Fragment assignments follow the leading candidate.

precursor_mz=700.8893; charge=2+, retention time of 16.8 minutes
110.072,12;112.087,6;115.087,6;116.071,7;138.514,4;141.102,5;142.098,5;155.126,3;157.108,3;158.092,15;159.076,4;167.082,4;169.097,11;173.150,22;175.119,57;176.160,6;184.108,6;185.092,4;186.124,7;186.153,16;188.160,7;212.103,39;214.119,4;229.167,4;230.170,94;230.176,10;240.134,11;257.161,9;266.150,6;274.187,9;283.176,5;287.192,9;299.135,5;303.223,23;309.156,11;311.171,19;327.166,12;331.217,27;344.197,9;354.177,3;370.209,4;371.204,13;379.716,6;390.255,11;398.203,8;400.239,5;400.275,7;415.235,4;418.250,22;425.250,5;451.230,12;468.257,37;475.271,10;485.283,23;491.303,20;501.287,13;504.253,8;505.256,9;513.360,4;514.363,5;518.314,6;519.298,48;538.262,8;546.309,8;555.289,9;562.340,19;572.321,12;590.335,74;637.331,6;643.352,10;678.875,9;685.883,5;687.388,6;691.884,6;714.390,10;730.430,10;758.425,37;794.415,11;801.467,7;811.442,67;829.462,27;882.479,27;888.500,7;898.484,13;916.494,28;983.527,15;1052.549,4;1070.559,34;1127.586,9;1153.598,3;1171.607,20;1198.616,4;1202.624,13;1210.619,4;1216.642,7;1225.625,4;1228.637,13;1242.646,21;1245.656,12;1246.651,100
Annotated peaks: y1 = 175.119; y2 = 274.187; y4 = 485.283; y5 = 572.321; y6 = 643.352; y7 = 714.390; y8 = 811.442; y9 = 882.479; y10 = 983.527; y11 = 1070.559; b1 = 331.217; b2 = 418.250; b3 = 519.298; b4 = 590.335; b5 = 687.388; b6 = 758.425; b7 = 829.462; b8 = 916.494; b10 = 1127.586; y1-H2O = 157.108; y1-NH3 = 158.092; y2-NH3 = 257.161; y3-NH3 = 371.204; y4-NH3 = 468.257; y5-NH3 = 555.289; y8-NH3 = 794.415; y11-H2O = 1052.549; b2-H2O = 400.239; b3-H2O = 501.287; b8-H2O = 898.484; a1 = 303.223; a2 = 390.255; a3 = 491.303; a4 = 562.340; a6 = 730.430; a7 = 801.467; a8 = 888.500; precursor-H2O^2+ = 691.884; AP-CO internal = 141.102; AS internal = 159.076; SP-H2O internal = 167.082; AP internal = 169.097; PN-CO internal = 184.108; SP internal = 185.092; NV-CO internal = 186.124; PN internal = 212.103; NV internal = 214.119; APA internal = 240.134; SPN internal = 299.135; PNV internal = 311.171; PAAS internal = 327.166; SPNV internal = 398.203; PAASPN internal = 538.262; immonium R-NH3 = 112.087; tag ion = 230.170
Leading candidate: (tmt)-TSTAPAASPNVR, confident, 99%
Matched intensity: 69%
Bond coverage: 10 of 11
Organism: Homo sapiens
Observed mass: 1399.764 Da
Order not fixed by the main ion series: P9-N10

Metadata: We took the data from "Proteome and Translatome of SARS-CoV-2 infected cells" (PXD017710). Taxon: Homo sapiens. Sample conditions: run type: fraction series; material: cells; fraction: 3. Enzyme: trypsin. Run on Q Exactive HF, fragmented with HCD.